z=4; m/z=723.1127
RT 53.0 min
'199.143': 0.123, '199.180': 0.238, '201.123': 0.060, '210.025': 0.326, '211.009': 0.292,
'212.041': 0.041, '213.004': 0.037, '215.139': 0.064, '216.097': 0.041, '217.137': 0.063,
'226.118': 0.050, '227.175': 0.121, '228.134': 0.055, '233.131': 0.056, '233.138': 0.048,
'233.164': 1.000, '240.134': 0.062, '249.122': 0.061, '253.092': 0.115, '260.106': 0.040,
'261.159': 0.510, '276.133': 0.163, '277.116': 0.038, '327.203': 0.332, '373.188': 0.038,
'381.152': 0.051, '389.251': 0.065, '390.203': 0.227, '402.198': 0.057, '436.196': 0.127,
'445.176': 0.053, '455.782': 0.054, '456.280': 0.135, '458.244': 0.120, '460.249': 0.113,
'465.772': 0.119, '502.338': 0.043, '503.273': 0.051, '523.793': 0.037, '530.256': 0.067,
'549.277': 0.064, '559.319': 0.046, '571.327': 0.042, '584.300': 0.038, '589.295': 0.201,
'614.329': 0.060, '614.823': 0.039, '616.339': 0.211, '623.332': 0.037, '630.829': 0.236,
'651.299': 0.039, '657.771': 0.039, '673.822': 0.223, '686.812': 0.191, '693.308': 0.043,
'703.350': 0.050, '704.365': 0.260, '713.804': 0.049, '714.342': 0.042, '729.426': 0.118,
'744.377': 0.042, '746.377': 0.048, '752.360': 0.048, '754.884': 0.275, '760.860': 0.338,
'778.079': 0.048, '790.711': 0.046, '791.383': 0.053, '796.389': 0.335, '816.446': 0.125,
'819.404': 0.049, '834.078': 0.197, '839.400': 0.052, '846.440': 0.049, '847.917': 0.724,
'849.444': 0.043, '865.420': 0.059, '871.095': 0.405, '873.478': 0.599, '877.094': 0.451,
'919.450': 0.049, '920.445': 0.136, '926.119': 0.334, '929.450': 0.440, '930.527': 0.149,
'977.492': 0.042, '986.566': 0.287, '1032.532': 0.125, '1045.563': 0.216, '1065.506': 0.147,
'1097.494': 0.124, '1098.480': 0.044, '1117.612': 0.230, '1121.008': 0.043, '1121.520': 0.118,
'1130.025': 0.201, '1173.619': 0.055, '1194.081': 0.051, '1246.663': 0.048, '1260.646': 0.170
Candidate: LFEIKEGSQYGETFSQDSNLNLNKK
Estimated confidence: firm
Modified residues: none; Bonds covered: 17 of 24; Protein match: Zinc finger protein 670 (ZNF670, Q9BS34); Protein positions: 71-95; Measured neutral mass: 2888.422 Da
Peak annotations: 389.251 (y3+), 502.338 (y4+), 930.527 (y8+), 465.772 (y8++), 1045.563 (y9+), 1173.619 (y10+), 1260.646 (y11+), 630.829 (y11++), 704.365 (y12++), 754.884 (y13++), 819.404 (y14++), 847.917 (y15++), 929.450 (y16++), 1065.506 (y19++), 1130.025 (y20++), 1194.081 (y21++), 796.389 (y21+++), 834.078 (y22+++), 877.094 (y23+++), 926.119 (y24+++), 261.159 (b2+), 390.203 (b3+), 1032.532 (b9+), 746.377 (y13-NH3++), 839.400 (y15-NH3++), 920.445 (y16-H2O++), 1121.008 (y20-H2O++), 1121.520 (y20-NH3++), 589.295 (b10-H2O++), 233.164 (a2+), 216.097 (internal SQ), 228.134 (internal NL), 249.122 (internal TF), 277.116 (internal FE), 402.198 (internal KEGS)

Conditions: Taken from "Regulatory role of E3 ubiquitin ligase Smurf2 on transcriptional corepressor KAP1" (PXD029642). Sample origin: Homo sapiens. Digestion was done with trypsin. The instrument was Q Exactive, and the fragmentation method was HCD.